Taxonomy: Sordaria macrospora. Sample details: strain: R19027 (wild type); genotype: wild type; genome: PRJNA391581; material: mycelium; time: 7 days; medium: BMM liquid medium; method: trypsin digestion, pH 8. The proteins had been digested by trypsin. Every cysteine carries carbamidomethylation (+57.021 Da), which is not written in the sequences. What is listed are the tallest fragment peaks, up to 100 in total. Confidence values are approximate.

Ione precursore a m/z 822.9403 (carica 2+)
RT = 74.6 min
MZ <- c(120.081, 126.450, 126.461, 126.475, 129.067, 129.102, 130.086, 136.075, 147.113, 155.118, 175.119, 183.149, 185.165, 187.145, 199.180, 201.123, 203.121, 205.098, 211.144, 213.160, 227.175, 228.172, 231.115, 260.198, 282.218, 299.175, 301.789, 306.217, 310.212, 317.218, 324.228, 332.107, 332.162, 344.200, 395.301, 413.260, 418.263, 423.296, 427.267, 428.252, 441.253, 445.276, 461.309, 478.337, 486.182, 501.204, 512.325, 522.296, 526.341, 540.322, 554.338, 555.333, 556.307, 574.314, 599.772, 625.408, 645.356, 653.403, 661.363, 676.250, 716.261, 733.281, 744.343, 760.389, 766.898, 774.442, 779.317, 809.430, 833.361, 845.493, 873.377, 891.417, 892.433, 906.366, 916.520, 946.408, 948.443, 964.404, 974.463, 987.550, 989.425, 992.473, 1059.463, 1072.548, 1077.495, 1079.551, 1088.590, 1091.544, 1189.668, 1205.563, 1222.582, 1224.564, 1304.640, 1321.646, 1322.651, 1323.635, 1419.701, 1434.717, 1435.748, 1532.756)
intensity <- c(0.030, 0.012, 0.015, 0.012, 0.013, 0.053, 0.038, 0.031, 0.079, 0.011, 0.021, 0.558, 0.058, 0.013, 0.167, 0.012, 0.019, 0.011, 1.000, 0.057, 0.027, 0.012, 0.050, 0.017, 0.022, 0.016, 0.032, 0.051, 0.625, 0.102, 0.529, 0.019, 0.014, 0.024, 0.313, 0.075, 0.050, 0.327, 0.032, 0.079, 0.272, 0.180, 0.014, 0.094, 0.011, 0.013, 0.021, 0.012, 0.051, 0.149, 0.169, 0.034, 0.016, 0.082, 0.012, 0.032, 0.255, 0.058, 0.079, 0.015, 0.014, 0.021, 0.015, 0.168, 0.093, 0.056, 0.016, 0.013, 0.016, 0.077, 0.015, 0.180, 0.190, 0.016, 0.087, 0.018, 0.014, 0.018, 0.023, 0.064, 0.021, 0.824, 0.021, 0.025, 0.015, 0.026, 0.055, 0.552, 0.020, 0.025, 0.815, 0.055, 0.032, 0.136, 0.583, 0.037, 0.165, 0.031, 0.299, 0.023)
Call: LPLVMVTMDAEQGIK
Confidence: high
PTMs: none; Chemical formula: C72H125N17O22S2; Calculated mass: 1643.8627 Da; Intensity explained: 73%; Bond coverage: 13 of 14; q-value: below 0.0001; Organism: Sordaria macrospora; Observed mass: 1643.866 Da
Ions assigned: 129.102: y1-H2O+, 130.086: y1-NH3+, 147.113: y1+, 183.149: a2+, 185.165: internal-LV-CO, 201.123: internal-VT, 203.121: internal-VM-CO, 211.144: b2+, 213.160: internal-LV, 231.115: internal-VM, 260.198: y2+, 306.217: b3-H2O+, 310.212: internal-PLV, 317.218: y3+, 324.228: b3+, 332.162: internal-MVT, 344.200: internal-LVM, 395.301: a4+, 423.296: b4+, 427.267: y4-H2O+, 428.252: y4-NH3+, 441.253: internal-PLVM, 445.276: y4+, 526.341: a5+, 540.322: internal-PLVMV, 554.338: b5+, 556.307: y5-H2O+, 574.314: y5+, 625.408: a6+, 645.356: y6+, 653.403: b6+, 760.389: y7+, 891.417: y8+, 974.463: y9-H2O+, 992.473: y9+, 1091.544: y10+, 1205.563: y11-NH3+, 1222.582: y11+, 1321.646: y12+, 1434.717: y13+